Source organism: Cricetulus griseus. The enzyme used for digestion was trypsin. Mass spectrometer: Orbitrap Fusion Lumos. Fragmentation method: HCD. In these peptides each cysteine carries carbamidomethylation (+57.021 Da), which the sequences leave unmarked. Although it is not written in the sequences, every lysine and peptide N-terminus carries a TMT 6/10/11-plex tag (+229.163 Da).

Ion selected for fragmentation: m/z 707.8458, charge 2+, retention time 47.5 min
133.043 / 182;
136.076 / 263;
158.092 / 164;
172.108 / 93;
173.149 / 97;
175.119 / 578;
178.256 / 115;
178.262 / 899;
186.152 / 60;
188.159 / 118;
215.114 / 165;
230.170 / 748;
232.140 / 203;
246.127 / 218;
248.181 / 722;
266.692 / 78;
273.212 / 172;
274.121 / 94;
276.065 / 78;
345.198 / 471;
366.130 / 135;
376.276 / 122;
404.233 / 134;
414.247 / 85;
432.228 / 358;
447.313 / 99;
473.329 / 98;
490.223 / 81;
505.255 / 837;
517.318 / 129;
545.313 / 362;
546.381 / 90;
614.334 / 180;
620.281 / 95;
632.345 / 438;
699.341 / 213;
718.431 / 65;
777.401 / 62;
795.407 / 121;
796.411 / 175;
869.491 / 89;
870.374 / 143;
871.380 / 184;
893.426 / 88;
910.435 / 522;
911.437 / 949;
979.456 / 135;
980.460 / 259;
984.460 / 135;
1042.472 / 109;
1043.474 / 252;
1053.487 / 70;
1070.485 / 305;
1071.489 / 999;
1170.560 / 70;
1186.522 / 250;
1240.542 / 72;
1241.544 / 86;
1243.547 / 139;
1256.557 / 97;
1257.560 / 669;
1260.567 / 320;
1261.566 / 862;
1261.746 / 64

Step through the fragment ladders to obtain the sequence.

The uncharged mass of the precursor at m/z 707.8458 (2+) is 1413.677 Da.

y ladder, starting at 19.018 for water plus a proton, read from the C-terminus:
y1 175.119: +156.101 = R
y2 232.140: +57.021 = G
y4 505.255: +273.115 = possibly C(+57.02) + L/I, or S + W (order not shown)
y5 620.281: +115.026 = D
y7 870.374: +250.093 = possibly S + Y (order not shown)
Spacing between the final y ion and MH+: 544.31 = a gap, left open

Reading from the N-terminal end, the b series starts at a proton (1.007):
b1 345.198: +344.191 = a mass that would fit D, after taking off the terminal +229.16
b2 432.228: +87.030 = S
b3 545.313: +113.085 = L/I
b4 632.345: +87.032 = S
b5 795.407: +163.062 = Y
b6 910.435: +115.028 = D

Partial sequence: [344.191]SLSYD[273.115]GR. Leu and Ile weigh the same, so both are written L.

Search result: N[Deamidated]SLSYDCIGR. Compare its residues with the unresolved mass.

344.191 = [TMT6plex]-N[Deamidated] (calculated 344.190)
273.115 = C[Carbamidomethyl]I (calculated 273.115)
Its calculated mass is 1413.676 Da, and the precursor gives 1413.677.

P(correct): 0.99
Fragment ions: 133.043 (immonium C(cam)); 136.076 (immonium Y); 158.092 (y1-NH3); 175.119 (y1); 215.114 (y2-NH3); 230.170 (tag ion); 232.140 (y2); 345.198 (b1); 366.130 (int SYD); 404.233 (a2); 432.228 (b2); 505.255 (y4); 517.318 (a3); 545.313 (b3); 614.334 (b4-H2O); 620.281 (y5); 632.345 (b4); 777.401 (b5-H2O); 795.407 (b5); 870.374 (y7); 910.435 (b6)